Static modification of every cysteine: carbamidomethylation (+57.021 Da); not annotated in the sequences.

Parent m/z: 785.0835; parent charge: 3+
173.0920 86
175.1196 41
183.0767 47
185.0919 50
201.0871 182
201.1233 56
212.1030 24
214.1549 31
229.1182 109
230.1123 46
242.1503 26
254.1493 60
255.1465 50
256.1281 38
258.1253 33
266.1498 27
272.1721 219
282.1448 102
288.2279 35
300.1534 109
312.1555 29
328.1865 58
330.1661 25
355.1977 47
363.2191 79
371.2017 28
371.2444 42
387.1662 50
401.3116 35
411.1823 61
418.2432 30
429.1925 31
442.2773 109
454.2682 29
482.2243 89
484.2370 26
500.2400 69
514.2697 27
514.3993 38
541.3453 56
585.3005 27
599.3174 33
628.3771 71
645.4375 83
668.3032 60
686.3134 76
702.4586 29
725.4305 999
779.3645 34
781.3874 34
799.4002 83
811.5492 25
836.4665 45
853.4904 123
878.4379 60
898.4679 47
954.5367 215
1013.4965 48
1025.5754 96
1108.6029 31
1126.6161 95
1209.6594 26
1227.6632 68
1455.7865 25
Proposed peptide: EAVEAWLVDLTTATQPSVAVPR (99%)
PTMs: none | Formula: C105H169N27O34 | Theoretical neutral mass: 2352.2325 Da | Bond coverage: 19 of 21 | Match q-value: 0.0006 | Order not fixed by the main ion series: E1-A2, E4-A5
Labelled peaks:
  725.4305 y7
  272.1721 y2
  954.5367 y9
  201.0871 b2
  853.4904 y8
  300.1534 b3
  442.2773 y4
  229.1182 internal VE
  282.1448 b3-H2O
  1025.5754 y10
  1126.6161 y11
  482.2243 b5-H2O
  173.0920 a2
  799.4002 b7
  363.2191 y7^2+
  686.3134 b6
  628.3771 y6
  500.2400 b5
  1227.6632 y12
  668.3032 b6-H2O
  328.1865 internal LVD
  201.1233 internal VE-CO
  541.3453 y5
  387.1662 internal EAW
  255.1465 y2-NH3
  185.0919 internal PS
  1013.4965 b9
  898.4679 b8
  355.1977 internal PSVA
  183.0767 b2-H2O
  230.1123 internal TQ
  836.4665 y8-NH3
  371.2444 y3
  175.1196 y1
  781.3874 b7-H2O
  258.1253 internal AW
  1108.6029 y11-H2O
  418.2432 y8-H2O^2+
  454.2682 internal PSVAV
  312.1555 internal DLT-H2O
  514.2697 internal WLVD
  1209.6594 y12-H2O
  330.1661 internal DLT
  1455.7865 y14
  212.1030 internal TQ-H2O

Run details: Cleaved with trypsin. The mass spectrometer used was Q Exactive, with HCD as the fragmentation method.